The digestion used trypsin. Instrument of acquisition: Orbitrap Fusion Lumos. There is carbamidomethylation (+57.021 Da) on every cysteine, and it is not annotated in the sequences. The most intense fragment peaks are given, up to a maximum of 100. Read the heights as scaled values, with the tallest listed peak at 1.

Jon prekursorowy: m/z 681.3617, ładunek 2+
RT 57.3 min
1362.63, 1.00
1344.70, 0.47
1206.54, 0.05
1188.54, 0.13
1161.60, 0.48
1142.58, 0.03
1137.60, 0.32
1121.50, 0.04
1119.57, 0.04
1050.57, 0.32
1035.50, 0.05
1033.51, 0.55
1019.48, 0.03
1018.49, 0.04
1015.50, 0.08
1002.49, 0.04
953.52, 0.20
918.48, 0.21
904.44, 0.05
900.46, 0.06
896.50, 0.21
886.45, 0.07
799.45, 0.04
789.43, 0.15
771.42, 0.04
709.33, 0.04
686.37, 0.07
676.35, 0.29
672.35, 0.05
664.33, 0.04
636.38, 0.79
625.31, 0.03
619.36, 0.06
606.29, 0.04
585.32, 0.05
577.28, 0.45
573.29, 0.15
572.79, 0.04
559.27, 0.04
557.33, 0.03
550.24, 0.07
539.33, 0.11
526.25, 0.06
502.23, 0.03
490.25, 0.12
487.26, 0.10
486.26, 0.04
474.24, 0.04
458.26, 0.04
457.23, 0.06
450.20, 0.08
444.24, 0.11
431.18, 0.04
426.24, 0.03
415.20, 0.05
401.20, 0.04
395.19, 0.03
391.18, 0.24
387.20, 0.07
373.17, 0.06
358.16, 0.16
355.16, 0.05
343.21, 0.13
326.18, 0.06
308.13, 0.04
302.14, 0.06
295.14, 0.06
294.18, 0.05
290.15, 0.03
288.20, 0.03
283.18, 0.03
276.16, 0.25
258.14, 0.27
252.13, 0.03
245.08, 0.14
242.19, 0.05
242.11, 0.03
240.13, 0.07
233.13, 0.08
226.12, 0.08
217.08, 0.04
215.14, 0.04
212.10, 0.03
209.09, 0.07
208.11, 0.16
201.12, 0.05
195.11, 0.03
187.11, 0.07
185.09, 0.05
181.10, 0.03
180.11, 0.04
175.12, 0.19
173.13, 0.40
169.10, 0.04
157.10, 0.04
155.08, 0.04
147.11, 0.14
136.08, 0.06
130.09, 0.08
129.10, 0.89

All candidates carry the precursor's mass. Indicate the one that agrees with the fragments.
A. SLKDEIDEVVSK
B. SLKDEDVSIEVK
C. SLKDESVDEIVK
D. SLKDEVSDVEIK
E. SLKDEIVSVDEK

E, peptide SLKDEIVSVDEK.

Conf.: almost certain, 99%
Peak labels: 147.11 -> y_1 +K, 276.16 -> y_2 +E, 391.18 -> y_3 +D, 490.25 -> y_4 +V, 577.28 -> y_5 +S, 676.35 -> y_6 +V, 789.43 -> y_7 +I, 918.48 -> y_8 +E, 1033.51 -> y_9 +D, 1161.60 -> y_10 +K, 201.12 -> b_2 +SL, 444.24 -> b_4 +KD, 573.29 -> b_5 +E, 686.37 -> b_6 +I, 129.10 -> y_1-H2O, 130.09 -> y_1-NH3, 258.14 -> y_2-H2O, 373.17 -> y_3-H2O, 559.27 -> y_5-H2O, 771.42 -> y_7-H2O, 900.46 -> y_8-H2O, 1015.50 -> y_9-H2O, 572.79 -> y_10-NH3²⁺, 426.24 -> b_4-H2O, 953.52 -> b_9-H2O, 173.13 -> a_2, 672.35 -> precursor-H2O²⁺, 302.14 -> SVD internal, 358.16 -> DEI internal, 401.20 -> VSVD internal, 431.18 -> SVDE internal, 457.23 -> DEIV internal, 486.26 -> LKDE internal